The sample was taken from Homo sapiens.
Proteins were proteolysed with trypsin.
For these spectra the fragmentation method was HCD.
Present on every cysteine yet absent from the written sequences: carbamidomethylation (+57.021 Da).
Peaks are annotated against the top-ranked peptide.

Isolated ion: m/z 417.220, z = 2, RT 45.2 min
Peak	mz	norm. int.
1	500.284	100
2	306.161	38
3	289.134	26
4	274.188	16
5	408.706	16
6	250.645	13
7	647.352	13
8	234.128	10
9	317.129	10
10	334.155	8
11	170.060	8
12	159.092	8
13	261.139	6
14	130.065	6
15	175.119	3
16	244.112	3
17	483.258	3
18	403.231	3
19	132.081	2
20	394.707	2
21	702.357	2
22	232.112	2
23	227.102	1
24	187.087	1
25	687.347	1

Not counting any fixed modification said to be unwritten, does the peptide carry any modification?
No, none.

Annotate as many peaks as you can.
{"y1 +R": 175.119, "y2 +V": 274.188, "y3 +E": 403.231, "y4 +P": 500.284, "y4(2+)": 250.645, "y5 +F": 647.352, "b2 +WF": 334.155, "y4-NH3": 483.258, "a2": 306.161, "p-NH3(2+)": 408.706, "internal PE": 227.102, "immonium W": 159.092}

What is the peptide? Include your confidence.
{"WFPEVR": "99%"}

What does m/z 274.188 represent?
At m/z 274.188: y2, corresponding to the last 2 residues (VR), charge 1+.

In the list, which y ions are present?
y1, y2, y3, y4 and y5.

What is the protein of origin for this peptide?
Ras-related C3 botulinum toxin substrate 2 (RAC2, P15153), residues 97 to 102.